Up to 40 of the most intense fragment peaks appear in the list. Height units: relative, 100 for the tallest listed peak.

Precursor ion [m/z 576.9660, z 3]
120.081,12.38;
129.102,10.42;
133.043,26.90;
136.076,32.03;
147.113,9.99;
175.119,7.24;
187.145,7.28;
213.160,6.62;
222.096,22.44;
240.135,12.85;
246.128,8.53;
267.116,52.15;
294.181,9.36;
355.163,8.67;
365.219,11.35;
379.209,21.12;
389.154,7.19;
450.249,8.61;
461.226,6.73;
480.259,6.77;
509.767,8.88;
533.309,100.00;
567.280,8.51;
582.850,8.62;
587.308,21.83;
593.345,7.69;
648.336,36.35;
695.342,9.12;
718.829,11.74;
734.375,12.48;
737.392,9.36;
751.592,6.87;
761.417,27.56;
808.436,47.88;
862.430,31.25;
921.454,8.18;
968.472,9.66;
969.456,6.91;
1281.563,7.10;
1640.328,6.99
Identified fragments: y1 (147.113) | y2 (294.181) | y3 (365.219) | y5 (533.309) | y6 (648.336) | y7 (761.417) | y8 (921.454) | y8(2+) (461.226) | b4 (379.209) | b5 (480.259) | b6 (593.345) | b8 (737.392) | b9 (808.436) | b10 (968.472) | y1-H2O (129.102) | PAA internal (240.135) | DPAA internal (355.163) | F immonium (120.081) | C(cam) immonium (133.043)
Leading candidate: IGAHTLSGAC(cam)LDPAAFK
Match confidence: near certain
PTMs: carbamidomethylation on C10
Formula: C76H121N21O23S
Calculated mass: 1727.8665 Da
Explained intensity: 57%
Cleavages seen: 11 of 16
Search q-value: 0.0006
From protein: Electron transfer flavoprotein-ubiquinone oxidoreductase, mitochondrial (Etfdh, Q921G7)
Position in protein: 108-124
Protein's organism: Mus musculus
Measured neutral mass: 1727.876 Da
Peptide ends: one end was not made by the enzyme
Order taken from the database: I1-H4, S7-G8, P13-A14

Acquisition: Source organism: Mus musculus. Lysis in 100 mM sodium carbonate; 20,000 g pellet as membrane fraction solubilised in RIPA; FASP digestion with trypsin/LysC; nano-LC C18 EASY-Spray column on Q Exactive, label-free (LFQ). Sample conditions: strain: RENCA; tumor type: renal cancer; extract: membrane-enriched fraction. Enzymatic digestion was performed using trypsin. Run on Q Exactive, fragmented with HCD.